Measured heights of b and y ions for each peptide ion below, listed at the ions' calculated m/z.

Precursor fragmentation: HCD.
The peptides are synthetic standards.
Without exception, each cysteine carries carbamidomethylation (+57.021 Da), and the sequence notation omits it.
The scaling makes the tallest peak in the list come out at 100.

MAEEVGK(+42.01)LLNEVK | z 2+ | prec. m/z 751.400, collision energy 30
147.113 9.00 "y_1"
203.085 26.00 "b_2"
246.181 8.00 "y_2"
332.127 23.00 "b_3"
375.224 4.00 "y_3"
461.170 28.00 "b_4"
489.267 22.00 "y_4"
521.319 4.00 "y_9++"
560.238 7.00 "b_5"
602.351 20.00 "y_5"
650.361 2.00 "y_11++"
715.435 28.00 "y_6"
787.365 4.00 "b_7"
885.540 13.00 "y_7"
900.450 3.00 "b_8"
942.562 100.00 "y_8"
1013.534 2.00 "b_9"
1041.630 39.99 "y_9"
1170.673 20.00 "y_10"
1256.619 2.00 "b_11"
1299.715 13.00 "y_11"
1370.753 5.00 "y_12"

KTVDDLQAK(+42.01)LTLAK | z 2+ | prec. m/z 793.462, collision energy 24
147.113 43.22 "y_1"
218.150 50.60 "y_2"
230.150 27.15 "b_2"
329.218 23.45 "b_3"
331.234 41.98 "y_3"
432.282 70.34 "y_4"
444.245 87.64 "b_4"
545.366 32.10 "y_5"
559.272 64.20 "b_5"
577.824 11.11 "b_10++"
628.348 61.72 "b_11++"
672.356 45.69 "b_6"
684.890 20.99 "b_12++"
715.471 35.80 "y_6"
720.409 34.57 "b_13++"
729.414 38.28 "y_13++"
786.508 66.67 "y_7"
800.415 37.04 "b_7"
871.452 32.10 "b_8"
914.567 65.40 "y_8"
1027.651 72.81 "y_9"
1041.557 38.28 "b_9"
1142.678 100.00 "y_10"
1154.642 40.75 "b_10"
1255.689 37.04 "b_11"
1257.705 80.23 "y_11"
1356.773 77.76 "y_12"
1368.773 33.33 "b_12"
1439.810 59.25 "b_13"
1457.821 98.73 "y_13"

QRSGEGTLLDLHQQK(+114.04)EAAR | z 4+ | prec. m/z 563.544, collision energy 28
175.119 5.00 "y_1"
279.635 1.00 "b_5++"
308.146 2.00 "b_6++"
317.193 5.00 "y_3"
358.670 7.00 "b_7++"
415.212 5.00 "b_8++"
446.236 6.00 "y_4"
471.754 2.00 "b_9++"
474.920 9.00 "y_11+++"
512.615 7.00 "y_12+++"
541.279 16.00 "y_8++"
546.297 3.00 "y_13+++"
558.263 11.00 "b_5"
597.821 26.00 "y_9++"
615.284 15.00 "b_6"
654.339 2.00 "b_12++"
655.334 74.02 "y_10++"
656.336 14.00 "y_17+++"
711.876 100.00 "y_11++"
716.332 36.01 "b_7"
768.418 39.99 "y_12++"
782.397 3.00 "b_14++"
816.432 5.00 "y_6"
818.942 6.00 "y_13++"
829.416 22.00 "b_8"
847.453 6.00 "y_14++"
944.491 8.00 "y_7"

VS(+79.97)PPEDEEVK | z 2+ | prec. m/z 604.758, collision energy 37
147.113 16.00 "y_1"
246.181 16.00 "y_2"
267.074 6.00 "b_2"
375.224 5.00 "y_3"
423.198 9.00 "y_7++"
471.724 8.00 "y_8++"
504.266 11.00 "y_4"
619.293 11.00 "y_5"
748.336 8.00 "y_6"
845.389 100.00 "y_7"
942.441 9.00 "y_8"

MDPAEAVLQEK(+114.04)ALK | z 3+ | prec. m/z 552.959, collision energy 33
147.113 43.99 "y_1"
247.075 83.98 "b_2"
260.197 23.00 "y_2"
331.234 26.00 "y_3"
344.127 2.00 "b_3"
415.165 4.00 "b_4"
415.740 5.00 "y_6++"
472.282 13.00 "y_7++"
521.816 2.00 "y_8++"
544.207 11.00 "b_5"
557.335 3.00 "y_9++"
573.372 49.00 "y_4"
615.244 48.00 "b_6"
621.856 5.00 "y_10++"
657.375 7.00 "y_11++"
702.414 89.01 "y_5"
705.901 68.02 "y_12++"
714.313 34.01 "b_7"
763.415 6.00 "y_13++"
827.397 3.00 "b_8"
830.473 99.02 "y_6"
943.557 100.00 "y_7"
1042.625 37.01 "y_8"
1113.663 31.01 "y_9"
1242.705 27.00 "y_10"
1313.742 13.00 "y_11"

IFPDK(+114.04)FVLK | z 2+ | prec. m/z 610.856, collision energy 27
147.113 2.00 "y_1"
260.197 2.00 "y_2"
261.160 14.00 "b_2"
480.779 100.00 "y_7++"
554.313 14.00 "y_8++"
748.472 3.00 "y_5"
863.499 4.00 "y_6"
960.551 66.02 "y_7"
1107.620 2.00 "y_8"

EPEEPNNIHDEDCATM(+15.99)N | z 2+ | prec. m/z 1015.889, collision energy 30
133.061 10.00 "y_1"
227.103 22.00 "b_2"
280.096 100.00 "y_2"
356.145 23.00 "b_3"
381.144 72.02 "y_3"
452.181 11.00 "y_4"
485.188 24.00 "b_4"
612.212 9.00 "y_5"
773.798 18.99 "y_13++"
876.344 14.00 "b_15++"
1108.367 20.00 "y_9"
1221.451 10.00 "y_10"
1419.566 16.00 "b_12"
1546.590 27.00 "y_13"
1650.634 12.00 "b_14"

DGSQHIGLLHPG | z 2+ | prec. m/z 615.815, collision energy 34
173.056 5.00 "b_2"
173.092 100.00 "y_2"
260.088 3.00 "b_3"
310.151 11.00 "y_3"
422.245 9.00 "y_8++"
423.235 2.00 "y_4"
525.205 22.00 "b_5"
529.773 7.00 "b_10++"
536.319 2.00 "y_5"
558.301 7.00 "y_11++"
593.341 14.00 "y_6"
638.289 17.00 "b_6"
695.311 10.00 "b_7"
706.425 6.00 "y_7"
808.395 25.00 "b_8"
843.484 6.00 "y_8"
921.479 24.00 "b_9"
1058.538 10.00 "b_10"

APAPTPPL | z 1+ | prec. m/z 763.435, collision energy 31
169.097 6.00 "b_2"
229.155 13.00 "y_2"
240.134 6.00 "b_3"
326.207 100.00 "y_3"
337.187 3.00 "b_4"
438.235 10.00 "b_5"
524.308 7.00 "y_5"
595.345 3.00 "y_6"
632.340 2.00 "b_7"

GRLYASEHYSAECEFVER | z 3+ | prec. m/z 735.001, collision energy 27
175.119 11.77 "y_1"
457.728 100.00 "b_8++"
539.259 47.07 "b_9++"
550.298 11.77 "y_4"
582.775 41.19 "b_10++"
618.294 17.65 "b_11++"
679.341 11.77 "y_5"
682.815 17.65 "b_12++"
713.806 11.77 "y_11++"
777.389 64.70 "b_7"
827.352 11.77 "b_14++"
839.372 23.54 "y_6"
914.448 29.42 "b_8"
968.414 23.54 "y_7"
1039.451 29.42 "y_8"
1126.483 76.46 "y_9"
1289.547 35.30 "y_10"

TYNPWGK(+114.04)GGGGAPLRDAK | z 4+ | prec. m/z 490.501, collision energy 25
147.113 6.00 "y_1"
218.150 36.01 "y_2"
265.118 29.00 "b_2"
350.211 10.00 "y_6++"
379.161 9.00 "b_3"
414.230 8.00 "y_12+++"
433.237 13.00 "y_13+++"
442.751 4.00 "y_9++"
471.262 11.00 "y_10++"
481.230 5.00 "b_7++"
495.264 14.00 "y_14+++"
499.773 52.00 "y_11++"
527.615 100.00 "y_15+++"
565.629 52.98 "y_16+++"
602.362 1.00 "y_5"
619.983 3.00 "y_17+++"
620.841 12.00 "y_12++"
649.352 36.01 "y_13++"
662.293 2.00 "b_5"
699.415 16.00 "y_6"
719.315 2.00 "b_6"
742.392 18.01 "y_14++"
770.452 1.00 "y_7"
790.918 23.00 "y_15++"
998.538 1.00 "y_11"

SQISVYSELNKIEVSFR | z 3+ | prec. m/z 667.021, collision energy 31
175.119 4.00 "y_1"
216.098 100.00 "b_2"
322.187 2.00 "y_2"
329.182 11.00 "b_3"
409.219 9.00 "y_3"
416.214 3.00 "b_4"
439.758 1.00 "y_7++"
496.780 2.00 "y_8++"
508.288 10.00 "y_4"
553.322 3.00 "y_9++"
617.843 4.00 "y_10++"
637.330 18.99 "y_5"
661.359 18.01 "y_11++"
742.891 46.00 "y_12++"
750.414 18.99 "y_6"
792.425 20.00 "y_13++"
835.941 73.00 "y_14++"
878.509 9.00 "y_7"
892.483 58.01 "y_15++"
992.552 14.00 "y_8"
1105.636 8.00 "y_9"
1234.679 4.00 "y_10"
1321.711 8.00 "y_11"
1484.774 3.00 "y_12"

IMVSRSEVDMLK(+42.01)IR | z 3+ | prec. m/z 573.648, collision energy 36
175.119 23.00 "y_1"
245.132 11.00 "b_2"
288.203 7.00 "y_2"
458.309 18.01 "y_3"
571.393 16.00 "y_4"
644.856 2.00 "y_10++"
688.372 22.00 "y_11++"
702.433 31.01 "y_5"
737.906 100.00 "y_12++"
803.426 68.02 "y_13++"
817.460 15.00 "y_6"
916.528 8.00 "y_7"
1017.503 14.00 "b_9"
1045.571 2.00 "y_8"
1132.603 9.00 "y_9"
1148.544 2.00 "b_10"

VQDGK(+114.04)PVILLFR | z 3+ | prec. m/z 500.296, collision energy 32
175.119 14.00 "y_1"
228.134 31.01 "b_2"
274.681 2.00 "y_4++"
321.664 2.00 "b_5++"
322.187 18.01 "y_2"
343.161 6.00 "b_3"
370.190 3.00 "b_6++"
400.183 2.00 "b_4"
419.725 3.00 "b_7++"
429.284 8.00 "y_7++"
435.271 52.98 "y_3"
476.267 1.00 "b_8++"
548.355 100.00 "y_4"
550.353 8.00 "y_8++"
642.321 13.00 "b_5"
661.440 81.98 "y_5"
739.373 3.00 "b_6"
760.508 16.00 "y_6"
838.442 12.00 "b_7"
857.561 89.01 "y_7"
951.526 5.00 "b_8"